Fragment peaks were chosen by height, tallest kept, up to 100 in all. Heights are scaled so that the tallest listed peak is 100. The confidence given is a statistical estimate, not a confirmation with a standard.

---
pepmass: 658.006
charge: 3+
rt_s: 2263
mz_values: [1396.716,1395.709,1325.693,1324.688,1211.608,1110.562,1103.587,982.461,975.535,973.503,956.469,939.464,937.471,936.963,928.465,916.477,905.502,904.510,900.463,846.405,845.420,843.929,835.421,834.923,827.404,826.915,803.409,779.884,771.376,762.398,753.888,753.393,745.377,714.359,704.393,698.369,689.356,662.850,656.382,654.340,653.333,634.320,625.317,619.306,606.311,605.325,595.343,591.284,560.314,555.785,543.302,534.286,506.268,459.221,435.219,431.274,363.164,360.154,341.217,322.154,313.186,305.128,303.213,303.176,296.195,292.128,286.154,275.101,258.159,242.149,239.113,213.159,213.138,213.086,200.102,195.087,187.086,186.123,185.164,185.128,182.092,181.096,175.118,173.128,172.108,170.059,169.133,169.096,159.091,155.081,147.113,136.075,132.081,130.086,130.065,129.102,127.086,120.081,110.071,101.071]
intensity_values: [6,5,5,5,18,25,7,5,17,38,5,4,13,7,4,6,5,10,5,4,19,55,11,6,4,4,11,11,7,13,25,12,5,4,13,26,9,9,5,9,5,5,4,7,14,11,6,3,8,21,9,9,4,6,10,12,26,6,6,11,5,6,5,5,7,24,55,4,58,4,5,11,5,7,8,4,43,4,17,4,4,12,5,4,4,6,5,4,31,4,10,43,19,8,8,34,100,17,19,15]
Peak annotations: Imm-Q 101.071; Imm-H 110.071; y1-H2O 129.102; y1-NH3 130.086; Imm-Y 136.075; y1 147.113; Imm-W 159.091; int. QA-CO 172.108; int. AL 185.128; int. HG 195.087; int. QA 200.102; int. TH 239.113; a2 258.159; b2 286.154; int. YQ 292.128; y2 303.213; int. QAL 313.186; int. YQA 363.164; y3 431.274; y9++ 555.785; y4 560.314; y10++ 606.311; y11-NH3++ 654.340; y11++ 662.850; y5 689.356; y12++ 698.369; y13-H2O++ 753.393; y13-NH3++ 753.888; y13++ 762.398; b13++ 771.376; y14-H2O++ 834.923; y14-NH3++ 835.421; y14++ 843.929; b7-NH3 845.420; y7 916.477; y15++ 936.963; y15++ isotope 937.471; y8-NH3 956.469; y8 973.503; y9 1110.562; y10 1211.608; y11 1324.688; y11 isotope 1325.693
Peptide: VWYQALTHGLNEEQRK
Conf.: very high, 99%
Competing matches: none close
Modified residues: none; Theoretical neutral mass: 1970.9963 Da; Explained intensity: 58%; Backbone bonds with an ion: 14 of 15; Protein match: Importin-7 (IPO7, O95373); Species: Homo sapiens

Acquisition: Biological source: Homo sapiens. Sample details: run type: fraction series; strain: HCCLM3; material: cells; health: hepatocellular carcinoma; method: Q Exactive, data-dependent LC-MS/MS. Fragmentation was done with HCD.